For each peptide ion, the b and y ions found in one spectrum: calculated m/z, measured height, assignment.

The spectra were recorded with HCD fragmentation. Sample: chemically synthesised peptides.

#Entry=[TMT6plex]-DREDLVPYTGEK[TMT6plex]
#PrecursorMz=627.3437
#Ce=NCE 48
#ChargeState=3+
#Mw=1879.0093
mass/charge,intensity,Ion
251.153,6.0,b2²⁺
315.674,6.0,b3²⁺
345.197,6.0,b1
373.188,100.0,b4²⁺
376.276,13.0,y1
429.730,6.0,b5²⁺
479.264,2.0,b6²⁺
501.298,2.0,b2
505.318,3.0,y2
527.790,2.0,b7²⁺
562.340,10.0,y3
630.341,2.0,b3
663.387,9.0,y4
745.368,17.0,b4
826.451,3.0,y5
858.452,3.0,b5
923.504,2.0,y6
957.520,1.0,b6

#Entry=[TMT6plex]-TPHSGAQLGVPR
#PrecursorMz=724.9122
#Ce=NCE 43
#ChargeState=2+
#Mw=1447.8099
mass/charge,intensity,Ion
175.119,40.0,y1
272.172,67.0,y2
331.218,100.0,b1
371.240,10.0,y3
390.714,42.0,b6²⁺
399.235,28.0,y8²⁺
428.271,26.0,b2
454.743,39.0,b7²⁺
511.285,17.0,b8²⁺
539.796,8.0,b9²⁺
541.346,16.0,y5
565.330,22.0,b3
669.404,11.0,y6
709.383,10.0,b5
740.441,5.0,y7
780.420,15.0,b6
797.463,39.0,y8
884.495,75.0,y9
908.479,11.0,b7
1021.563,23.0,b8
1078.584,6.0,b9
1118.607,66.0,y11

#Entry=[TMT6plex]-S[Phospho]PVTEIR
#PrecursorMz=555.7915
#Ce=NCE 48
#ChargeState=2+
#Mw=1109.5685
mass/charge,intensity,Ion
175.119,100.0,y1
288.203,55.0,y2
397.169,19.0,b1
417.246,6.0,y3
518.293,12.0,y4
593.290,3.0,b3
617.362,8.0,y5
714.414,20.0,y6

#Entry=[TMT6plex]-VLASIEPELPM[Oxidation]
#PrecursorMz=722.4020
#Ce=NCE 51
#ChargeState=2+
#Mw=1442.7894
mass/charge,intensity,Ion
166.053,75.0,y1
263.106,100.0,y2
329.239,81.0,b1
442.323,66.0,b2
513.360,73.0,b3
600.392,78.0,b4
713.476,10.0,b5
842.518,8.0,b6
939.571,1.0,b7

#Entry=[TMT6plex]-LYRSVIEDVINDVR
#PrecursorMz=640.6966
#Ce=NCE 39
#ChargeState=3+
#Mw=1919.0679
mass/charge,intensity,Ion
175.119,14.0,y1
274.187,100.0,y2
331.713,3.0,b3²⁺
343.254,2.0,b1
375.229,2.0,b4²⁺
424.763,2.0,b5²⁺
481.305,2.0,b6²⁺
503.257,2.0,y4
506.318,1.0,b2
545.827,5.0,b7²⁺
603.340,43.0,b8²⁺
616.341,3.0,y5
652.874,14.0,b9²⁺
709.416,6.0,b10²⁺
715.410,6.0,y6
766.438,4.0,b11²⁺
823.951,28.0,b12²⁺
830.437,3.0,y7
959.479,2.0,y8
1072.563,1.0,y9
1205.673,2.0,b8
1304.741,1.0,b9

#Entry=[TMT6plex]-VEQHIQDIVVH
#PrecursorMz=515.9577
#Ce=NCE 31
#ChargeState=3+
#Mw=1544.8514
mass/charge,intensity,Ion
156.077,76.0,y1
255.145,18.0,y2
329.239,2.0,b1
354.214,4.0,y3
362.203,49.0,b4²⁺
412.237,2.0,y7²⁺
418.745,12.0,b5²⁺
458.281,12.0,b2
467.298,3.0,y4
480.767,2.0,y8²⁺
482.774,14.0,b6²⁺
540.288,100.0,b7²⁺
582.325,7.0,y5
586.340,34.0,b3
596.830,52.0,b8²⁺
646.364,27.0,b9²⁺
695.898,5.0,b10²⁺
710.383,11.0,y6
723.399,18.0,b4
823.467,5.0,y7
836.483,5.0,b5

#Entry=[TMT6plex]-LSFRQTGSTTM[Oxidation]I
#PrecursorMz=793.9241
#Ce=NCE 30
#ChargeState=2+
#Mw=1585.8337
mass/charge,intensity,Ion
132.102,2.0,y1
279.137,38.0,y2
343.254,53.0,b1
380.185,18.0,y3
430.286,13.0,b2
481.233,3.0,y4
481.785,10.0,b6²⁺
510.295,6.0,b7²⁺
553.811,11.0,b8²⁺
568.265,1.0,y5
577.355,5.0,b3
604.335,24.0,b9²⁺
625.286,2.0,y6
654.859,85.0,b10²⁺
728.377,100.0,b11²⁺
733.456,8.0,b4
854.392,1.0,y8
861.514,3.0,b5
962.562,4.0,b6
1010.494,1.0,y9
1019.584,2.0,b7
1106.616,4.0,b8
1157.562,3.0,y10
1207.663,5.0,b9
1244.594,11.0,y11
1308.711,4.0,b10

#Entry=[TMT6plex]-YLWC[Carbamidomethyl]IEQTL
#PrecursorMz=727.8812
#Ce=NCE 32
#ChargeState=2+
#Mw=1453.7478
mass/charge,intensity,Ion
132.102,9.0,y1
233.150,35.0,y2
361.208,5.0,y3
393.234,11.0,b1
506.318,30.0,b2
692.397,38.0,b3
852.428,100.0,b4
965.512,52.0,b5
1094.554,66.0,b6
1222.613,17.0,b7